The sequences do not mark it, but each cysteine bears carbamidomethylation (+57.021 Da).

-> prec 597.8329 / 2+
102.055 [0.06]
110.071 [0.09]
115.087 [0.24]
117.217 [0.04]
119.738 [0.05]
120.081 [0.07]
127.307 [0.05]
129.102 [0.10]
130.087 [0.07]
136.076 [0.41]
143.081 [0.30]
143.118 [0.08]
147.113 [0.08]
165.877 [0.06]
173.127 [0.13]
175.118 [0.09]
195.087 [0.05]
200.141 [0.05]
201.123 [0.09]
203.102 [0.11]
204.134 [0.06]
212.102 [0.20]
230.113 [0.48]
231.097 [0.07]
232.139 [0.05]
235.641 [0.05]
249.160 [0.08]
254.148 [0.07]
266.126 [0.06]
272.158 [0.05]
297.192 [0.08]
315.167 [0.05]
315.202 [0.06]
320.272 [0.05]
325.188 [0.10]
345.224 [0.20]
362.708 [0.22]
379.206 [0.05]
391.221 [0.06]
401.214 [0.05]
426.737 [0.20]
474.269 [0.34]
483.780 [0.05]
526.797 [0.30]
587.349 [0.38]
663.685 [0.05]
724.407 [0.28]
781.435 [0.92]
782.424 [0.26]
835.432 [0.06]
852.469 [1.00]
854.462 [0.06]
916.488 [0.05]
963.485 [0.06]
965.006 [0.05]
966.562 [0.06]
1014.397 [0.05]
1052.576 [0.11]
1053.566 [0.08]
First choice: AASLAGHLELGR
ID confidence: 99%
Mods: none
Precursor error: -0.4 ppm
Intensity explained: 72%
Bonds covered: 10 of 11
Measured neutral mass: 1193.651 Da
Order not shown by the fragments: none
Peak annotations:
- imm. E, 102.055
- imm. H, 110.071
- a2, 115.087
- b2, 143.081
- internal SL-CO, 173.127
- y1, 175.118
- internal GH, 195.087
- internal SL, 201.123
- b3-H2O, 212.102
- b3, 230.113
- y2, 232.139
- internal ASL-H2O, 254.148
- internal AGH, 266.126
- internal ASL, 272.158
- b4-H2O, 325.188
- y3, 345.224
- y6(2+), 362.708
- internal LAGH, 379.206
- y7(2+), 391.221
- y8(2+), 426.737
- y4, 474.269
- y10(2+), 526.797
- y5, 587.349
- y6, 724.407
- y7, 781.435
- y8-NH3, 835.432
- y8, 852.469
- y10, 1052.576

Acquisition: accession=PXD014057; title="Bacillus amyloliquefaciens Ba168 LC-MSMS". Sample from Bacillus amyloliquefaciens. Culture supernatant proteins precipitated with ammonium sulfate, FASP digestion with trypsin, C18 desalting; nanoLC-MS/MS on C18 (60 min gradient) with Q Exactive, positive mode, data-dependent top10 HCD. Recorded for this sample: strain: Ba168 (CGMCC 6462); material: culture supernatant proteins; medium: inorganic nitrogen medium (glucose, ammonium sulfate); time: 72 h; extract: ammonium sulfate precipitate, tryptic digest. Proteins were cut into peptides with trypsin. Data acquired on Q Exactive.